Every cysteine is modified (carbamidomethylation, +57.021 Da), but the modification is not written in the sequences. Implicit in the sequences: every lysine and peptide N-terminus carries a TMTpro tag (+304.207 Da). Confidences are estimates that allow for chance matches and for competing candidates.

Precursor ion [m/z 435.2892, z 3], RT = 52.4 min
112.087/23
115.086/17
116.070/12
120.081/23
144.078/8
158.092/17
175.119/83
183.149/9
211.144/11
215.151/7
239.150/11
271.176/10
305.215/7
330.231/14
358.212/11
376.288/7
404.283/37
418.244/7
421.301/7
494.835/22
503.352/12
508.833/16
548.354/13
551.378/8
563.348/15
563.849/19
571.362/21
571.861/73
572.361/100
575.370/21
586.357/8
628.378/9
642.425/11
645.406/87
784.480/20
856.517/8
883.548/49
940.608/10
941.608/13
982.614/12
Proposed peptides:
#1 VVRPLFLR (0.99)
PTMs: only the fixed ones
Precursor error: -0.2 ppm
Backbone bonds with an ion: 6 of 7
From protein: Receptor expression-enhancing protein 6 (REEP6, Q96HR9)
Position in protein: 139-146
Neutral mass: 1302.846 Da
Stretches of unproven order: L5-F6
What each peak is: y5 = 645.406; y1 = 175.119; y7-NH3 = 883.548; b1 = 404.283; Imm-F = 120.081; Imm-R-NH3 = 112.087; y6-NH3 = 784.480; y1-NH3 = 158.092; b6^2 = 508.833; b3^2 = 330.231; y4 = 548.354; b2 = 503.352; internal PL = 211.144; b3-NH3 = 642.425; internal PLF = 358.212; y2-NH3 = 271.176; internal PL-CO = 183.149; y5-NH3 = 628.378; a1 = 376.288; y3-NH3 = 418.244; whole tag = 305.215

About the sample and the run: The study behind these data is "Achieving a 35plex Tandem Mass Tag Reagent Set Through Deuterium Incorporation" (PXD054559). The sample was obtained from Homo sapiens. The study extends TMTpro isobaric tagging to a 35-plex set by adding deuterium-containing reporter variants, normalising non-deuterated and deuterated channels as separate sub-plexes joined by a bridge channel. The approach was applied to compare protein expression between human cell lines and to a cysteine chemoproteomics experiment for compounds binding Pin1 cysteine-113. Experimental condition: material: cells. Cleaved with trypsin. Peptides were fragmented with HCD.